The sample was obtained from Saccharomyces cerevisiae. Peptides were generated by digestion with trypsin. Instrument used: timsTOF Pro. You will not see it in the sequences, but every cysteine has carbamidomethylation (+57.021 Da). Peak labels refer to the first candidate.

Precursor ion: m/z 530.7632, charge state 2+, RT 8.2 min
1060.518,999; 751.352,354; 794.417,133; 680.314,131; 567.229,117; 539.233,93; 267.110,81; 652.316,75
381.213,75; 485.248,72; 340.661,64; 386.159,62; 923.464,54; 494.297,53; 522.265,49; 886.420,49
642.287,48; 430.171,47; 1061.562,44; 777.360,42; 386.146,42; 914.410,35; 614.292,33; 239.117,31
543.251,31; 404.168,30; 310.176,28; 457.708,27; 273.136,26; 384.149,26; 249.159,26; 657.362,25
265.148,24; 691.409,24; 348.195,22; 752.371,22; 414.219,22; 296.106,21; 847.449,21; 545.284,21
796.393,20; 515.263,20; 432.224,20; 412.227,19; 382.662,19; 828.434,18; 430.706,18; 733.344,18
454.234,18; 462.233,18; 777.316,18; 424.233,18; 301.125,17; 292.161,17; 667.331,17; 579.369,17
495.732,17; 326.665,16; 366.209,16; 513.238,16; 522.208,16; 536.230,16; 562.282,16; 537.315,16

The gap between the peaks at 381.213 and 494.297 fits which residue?
Gap of 113.084 observed, consistent with residue mass 113.084 for leucine or isoleucine (L/I).

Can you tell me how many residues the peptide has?
Number of residues: 8.

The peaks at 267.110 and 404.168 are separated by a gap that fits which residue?
The spacing comes out at 137.058. That corresponds to histidine (H), residue mass 137.059.

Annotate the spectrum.
ion	m/z
y2+ +YK	310.176
y3+ +A	381.213
y4+ +L	494.297
y5+ +Y	657.362
y6+ +H	794.417
y7+ +E	923.464
y7++	462.233
b2+ +HE	267.110
b3+ +H	404.168
b4+ +Y	567.229
b5+ +L	680.314
b5++	340.661
b6+ +A	751.352
b7+ +Y	914.410
b7++	457.708
b3-H2O+	386.159
b6-H2O+	733.344
a2+	239.117
a4+	539.233
a5+	652.316
a7+	886.420
precursor+	1060.518
internal-EHY	430.171
internal-HYLA	485.248

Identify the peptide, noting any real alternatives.
- HEHYLAYK, confident, 99%

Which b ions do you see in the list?
b2, b3, b4, b5, b6 and b7.